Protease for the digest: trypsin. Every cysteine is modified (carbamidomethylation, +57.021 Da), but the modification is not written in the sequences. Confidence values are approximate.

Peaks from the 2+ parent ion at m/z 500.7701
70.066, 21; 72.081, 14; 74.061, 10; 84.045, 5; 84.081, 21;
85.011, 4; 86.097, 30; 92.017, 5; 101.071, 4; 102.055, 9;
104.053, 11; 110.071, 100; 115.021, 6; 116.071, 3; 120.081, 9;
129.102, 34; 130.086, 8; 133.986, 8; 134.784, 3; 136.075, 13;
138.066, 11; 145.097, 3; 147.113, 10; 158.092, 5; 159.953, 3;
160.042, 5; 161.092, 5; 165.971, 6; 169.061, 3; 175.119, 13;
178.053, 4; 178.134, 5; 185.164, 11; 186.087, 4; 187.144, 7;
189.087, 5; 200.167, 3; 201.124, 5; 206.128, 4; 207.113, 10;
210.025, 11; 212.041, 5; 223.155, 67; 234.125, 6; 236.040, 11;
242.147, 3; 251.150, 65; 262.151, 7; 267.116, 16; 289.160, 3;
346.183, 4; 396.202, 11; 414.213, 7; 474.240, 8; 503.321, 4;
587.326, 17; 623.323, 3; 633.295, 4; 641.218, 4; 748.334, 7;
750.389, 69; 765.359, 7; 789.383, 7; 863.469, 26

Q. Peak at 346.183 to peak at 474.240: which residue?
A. The residue matching the gap of 128.057 is glutamine (Q), residue mass 128.059.

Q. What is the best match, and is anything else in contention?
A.
  HLYLQGNR	very strong

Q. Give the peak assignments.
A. [(84.045, "imm(Q-NH3)"), (86.097, "imm(L/I)"), (101.071, "imm(Q)"), (110.071, "imm(H)"), (136.075, "imm(Y)"), (158.092, "y_1-NH3+"), (175.119, "y_1+"), (186.087, "QG internal"), (223.155, "a_2+"), (251.150, "b_2+"), (289.160, "y_2+"), (346.183, "y_3+"), (396.202, "b_3-H2O+"), (414.213, "b_3+"), (474.240, "y_4+"), (587.326, "y_5+"), (750.389, "y_6+"), (863.469, "y_7+")]